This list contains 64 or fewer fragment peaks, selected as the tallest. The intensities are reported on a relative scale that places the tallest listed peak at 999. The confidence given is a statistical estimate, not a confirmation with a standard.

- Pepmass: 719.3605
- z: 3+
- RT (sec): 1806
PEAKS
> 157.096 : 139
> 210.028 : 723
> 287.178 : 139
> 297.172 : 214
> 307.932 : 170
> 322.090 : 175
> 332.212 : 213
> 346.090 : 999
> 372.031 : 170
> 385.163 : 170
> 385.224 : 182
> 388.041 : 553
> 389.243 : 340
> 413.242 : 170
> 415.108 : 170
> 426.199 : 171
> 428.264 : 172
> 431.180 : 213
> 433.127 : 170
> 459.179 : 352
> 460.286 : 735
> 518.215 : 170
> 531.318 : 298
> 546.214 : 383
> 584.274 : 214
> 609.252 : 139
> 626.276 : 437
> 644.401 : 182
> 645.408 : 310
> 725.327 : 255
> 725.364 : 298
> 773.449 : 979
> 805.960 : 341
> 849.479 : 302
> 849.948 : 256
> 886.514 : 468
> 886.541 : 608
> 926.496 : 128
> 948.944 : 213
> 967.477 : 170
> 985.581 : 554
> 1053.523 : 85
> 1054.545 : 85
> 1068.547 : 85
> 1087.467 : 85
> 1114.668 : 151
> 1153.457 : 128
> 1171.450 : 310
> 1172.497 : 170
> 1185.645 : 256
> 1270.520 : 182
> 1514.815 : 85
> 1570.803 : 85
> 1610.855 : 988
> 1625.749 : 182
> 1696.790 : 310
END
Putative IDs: {"DDDLSPAEQAEVLELAAELK": 0.99}
Chemical formula: C92H150N22O37 | Calculated mass: 2155.0532 Da | Matched intensity: 48% | Neutral mass: 2155.060 Da
Annotated peaks:
389.243 y3
460.286 y4
531.318 y5
644.401 y6
773.449 y7
886.514 y8
985.581 y9
1610.855 y15
346.090 b3
459.179 b4
546.214 b5
1270.520 b12
1625.749 b15
1696.790 b16
1153.457 b11-H2O
431.180 a4
518.215 a5
413.242 internal AEVL
426.199 internal PAEQ

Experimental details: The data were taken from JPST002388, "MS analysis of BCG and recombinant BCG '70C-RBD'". Experimental condition: organism: Mycobacterium bovis BCG; medium: Sauton medium; extract: SDS-PAGE gel band, in-gel trypsin digest. Proteolysis: trypsin. MS used: TripleTOF 5600.